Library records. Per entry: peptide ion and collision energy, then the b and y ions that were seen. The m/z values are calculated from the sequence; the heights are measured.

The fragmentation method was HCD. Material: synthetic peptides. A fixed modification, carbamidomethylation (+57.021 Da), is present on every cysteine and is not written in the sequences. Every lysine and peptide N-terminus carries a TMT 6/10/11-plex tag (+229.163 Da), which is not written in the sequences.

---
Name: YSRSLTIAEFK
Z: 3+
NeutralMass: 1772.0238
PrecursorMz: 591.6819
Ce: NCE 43
mz_values: [262.18, 318.69, 362.20, 376.28, 393.23, 418.75, 469.27, 480.27, 523.34, 525.81, 561.33, 625.85, 636.37, 652.39, 690.91, 699.38, 723.42, 836.51, 937.53, 1050.61, 1121.65, 1137.67, 1250.69]
intensity_values: [2, 30, 17, 100, 21, 6, 29, 17, 78, 13, 21, 25, 6, 34, 2, 3, 54, 15, 15, 6, 3, 3, 7]
label: ["y2^2+", "b3^2+", "b4^2+", "y1", "b1", "b5^2+", "b6^2+", "b2", "y2", "b7^2+", "b8^2+", "b9^2+", "b3", "y3", "y10^2+", "b10^2+", "y4", "y5", "b6", "b7", "b8", "y8", "b9"]

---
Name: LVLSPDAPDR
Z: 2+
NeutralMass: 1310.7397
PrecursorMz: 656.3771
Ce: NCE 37
mz_values: [175.12, 290.15, 343.25, 387.20, 442.32, 458.24, 555.41, 573.26, 642.44, 670.32, 757.35, 854.52, 870.43, 925.56, 969.50, 1137.64]
intensity_values: [48, 2, 43, 9, 35, 100, 24, 1, 26, 6, 8, 37, 12, 7, 14, 6]
label: ["y1", "y2", "b1", "y3", "b2", "y4", "b3", "y5", "b4", "y6", "y7", "b6", "y8", "b7", "y9", "b9"]

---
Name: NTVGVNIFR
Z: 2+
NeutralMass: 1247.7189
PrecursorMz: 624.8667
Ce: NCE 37
mz_values: [175.12, 322.19, 344.21, 435.27, 445.26, 544.33, 549.31, 601.35, 648.38, 700.42, 705.40, 804.47, 814.46, 905.52, 927.55]
intensity_values: [56, 9, 26, 7, 29, 27, 6, 58, 4, 46, 27, 21, 100, 29, 24]
label: ["y1", "y2", "b1", "y3", "b2", "b3", "y4", "b4", "y5", "b5", "y6", "y7", "b6", "y8", "b7"]

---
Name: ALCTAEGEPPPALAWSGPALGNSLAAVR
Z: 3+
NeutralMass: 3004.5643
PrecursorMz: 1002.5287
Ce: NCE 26
mz_values: [175.12, 345.22, 416.26, 534.81, 563.32, 675.37, 699.88, 730.42, 787.44, 791.94, 875.45, 900.53, 924.51, 932.47, 973.04, 1061.51, 1068.62, 1125.64, 1158.57, 1212.67, 1398.75, 1469.79, 1536.79, 1607.83]
intensity_values: [7, 3, 3, 10, 5, 4, 5, 5, 27, 3, 8, 6, 6, 3, 56, 100, 26, 25, 10, 17, 9, 4, 3, 4]
label: ["y1", "y3", "y4", "y11^2+", "y12^2+", "b4", "y14^2+", "y7", "y8", "y16^2+", "b6", "y9", "y19^2+", "b7", "y20^2+", "b8", "y11", "y12", "b9", "y13", "y14", "y15", "b13", "b14"]

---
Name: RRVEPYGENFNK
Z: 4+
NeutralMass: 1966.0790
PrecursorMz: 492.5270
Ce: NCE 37
mz_values: [257.50, 271.69, 289.85, 319.20, 321.22, 344.20, 363.21, 376.28, 385.75, 406.23, 434.27, 444.24, 469.25, 490.32, 515.80, 544.31, 608.84, 637.39, 665.86, 739.39, 770.48]
intensity_values: [5, 3, 4, 2, 2, 3, 6, 84, 15, 17, 5, 16, 2, 77, 6, 26, 59, 7, 100, 7, 2]
label: ["b4^3+", "b2^2+", "b5^3+", "y3^2+", "b3^2+", "b6^3+", "b7^3+", "y1", "b4^2+", "b8^3+", "b5^2+", "b9^3+", "y6^2+", "y2", "b6^2+", "b7^2+", "b8^2+", "y3", "b9^2+", "b10^2+", "b4"]